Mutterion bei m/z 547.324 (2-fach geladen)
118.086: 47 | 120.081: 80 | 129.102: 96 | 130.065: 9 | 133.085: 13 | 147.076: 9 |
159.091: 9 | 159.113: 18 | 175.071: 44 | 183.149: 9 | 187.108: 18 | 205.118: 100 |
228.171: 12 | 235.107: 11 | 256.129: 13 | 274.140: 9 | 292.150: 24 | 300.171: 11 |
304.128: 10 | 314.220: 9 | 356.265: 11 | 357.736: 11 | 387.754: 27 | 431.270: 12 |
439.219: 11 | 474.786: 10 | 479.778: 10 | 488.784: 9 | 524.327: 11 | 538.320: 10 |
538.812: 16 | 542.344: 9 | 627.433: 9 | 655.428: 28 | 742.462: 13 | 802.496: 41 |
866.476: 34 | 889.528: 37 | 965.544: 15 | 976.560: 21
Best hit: KVKWIFSSV
Reliability: confident
Mods: none; Theoretical neutral mass: 1092.6332 Da; Order taken from the database: none
What each peak is:
- 118.09: y1
- 120.08: Imm-F
- 147.08: int(SS-28)
- 159.09: Imm-W
- 175.07: int(SS)
- 187.11: y2-18
- 205.12: y2
- 228.17: b2
- 235.11: int(FS)
- 274.14: y3-18
- 292.15: y3
- 300.17: int(WI)
- 356.27: b3
- 439.22: y4
- 479.78: b8-18(2+)
- 488.78: b8(2+)
- 538.32: p-18(2+)
- 538.81: p-17(2+)
- 542.34: b4
- 627.43: a5
- 655.43: b5
- 802.50: b6
- 866.48: y7
- 889.53: b7
- 965.54: y8
- 976.56: b8

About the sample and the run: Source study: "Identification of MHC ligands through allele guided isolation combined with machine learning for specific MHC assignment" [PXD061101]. Source species: Homo sapiens. Sample details: strain: LP-1; material: cell line MHC class I immunopeptides; extract: 35% acetonitrile C18 elution. Prep note: protease digestion skipped. The fragmentation method was HCD, and the measurements were made on Q Exactive.